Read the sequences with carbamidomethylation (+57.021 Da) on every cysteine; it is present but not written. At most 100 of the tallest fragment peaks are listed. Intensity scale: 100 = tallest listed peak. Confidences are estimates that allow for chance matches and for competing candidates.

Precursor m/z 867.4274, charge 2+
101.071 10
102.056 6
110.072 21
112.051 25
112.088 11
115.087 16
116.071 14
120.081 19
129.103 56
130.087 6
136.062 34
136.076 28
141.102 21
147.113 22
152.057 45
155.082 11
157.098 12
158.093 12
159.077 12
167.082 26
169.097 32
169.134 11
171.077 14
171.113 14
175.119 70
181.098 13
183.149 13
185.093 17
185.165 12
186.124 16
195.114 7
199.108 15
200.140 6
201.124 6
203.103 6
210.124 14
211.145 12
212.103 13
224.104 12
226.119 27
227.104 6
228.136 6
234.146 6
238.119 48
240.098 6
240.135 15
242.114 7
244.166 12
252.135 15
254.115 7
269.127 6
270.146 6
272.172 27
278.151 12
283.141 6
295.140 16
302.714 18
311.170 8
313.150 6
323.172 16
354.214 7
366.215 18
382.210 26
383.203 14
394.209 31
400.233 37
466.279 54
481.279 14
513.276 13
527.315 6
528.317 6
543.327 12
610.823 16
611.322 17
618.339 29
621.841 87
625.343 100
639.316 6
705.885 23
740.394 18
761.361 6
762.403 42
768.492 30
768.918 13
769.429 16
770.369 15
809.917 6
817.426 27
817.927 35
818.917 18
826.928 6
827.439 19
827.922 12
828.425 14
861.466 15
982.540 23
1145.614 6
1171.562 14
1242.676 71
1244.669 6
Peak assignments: 625.343 = y5+, 621.841 = y12++, 1242.676 = y12+, 175.119 = y1+, 129.103 = a2+, 762.403 = y6+, 400.233 = y3+, 394.209 = b5-H3PO4+, 226.119 = b3-H3PO4+, 382.210 = internal PGGGL, 705.885 = y14++, 110.072 = imm. H, 740.394 = y15-H3PO4++, 323.172 = b4-H3PO4+, 861.466 = y7+, 481.279 = internal PGGGLV, 383.203 = y3-NH3+, 212.103 = internal PGG, 768.918 = y16-H3PO4++, 158.093 = y1-NH3+, 157.098 = b2+, 112.088 = imm. R-NH3, 101.071 = imm. Q, 269.127 = internal PGGG, 1145.614 = y11+, 228.136 = internal GGL, 283.141 = internal APGG
Rank 1: VGS[Phospho]PAPGGGLVHPQPQR - 99%
Modified residues: phosphorylation on S3 | Elemental formula: C72H117N24O24P | Mass error: -0.4 ppm | Explained intensity: 40% | Cleavages seen: 9 of 16 | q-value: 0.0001 | Protein match: chitinase (NCU08072, Q7SGL2) | Location: 545-561 | Precursor neutral mass: 1732.840 Da | Order not shown by the fragments: V1-G2, P4-A5, G7-L10, P13-Q14, P15-Q16

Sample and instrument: The sample was taken from Neurospora crassa. The peptides come from proteins digested with trypsin. Instrument of acquisition: Q Exactive.